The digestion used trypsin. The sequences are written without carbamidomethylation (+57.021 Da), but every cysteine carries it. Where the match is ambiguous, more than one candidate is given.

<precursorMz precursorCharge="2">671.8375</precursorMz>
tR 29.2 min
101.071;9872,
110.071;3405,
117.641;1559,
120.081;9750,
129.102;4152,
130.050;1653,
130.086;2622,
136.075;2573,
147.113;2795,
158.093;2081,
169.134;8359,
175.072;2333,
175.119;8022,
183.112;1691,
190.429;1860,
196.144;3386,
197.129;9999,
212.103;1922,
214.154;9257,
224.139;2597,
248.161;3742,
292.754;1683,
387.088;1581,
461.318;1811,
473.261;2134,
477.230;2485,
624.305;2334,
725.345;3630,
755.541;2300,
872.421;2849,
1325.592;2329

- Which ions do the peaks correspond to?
  147.113: y1 | 248.161: y2 | 477.230: y4 | 624.305: y5 | 725.345: y6 | 872.421: y7 | 129.102: y1-H2O | 130.086: y1-NH3 | 224.139: b2-H2O | 101.071: a1 | 214.154: a2 | 120.081: Imm-F

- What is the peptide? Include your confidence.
  QIQTFTFNDTK
Probability: 99%
Close rivals: none found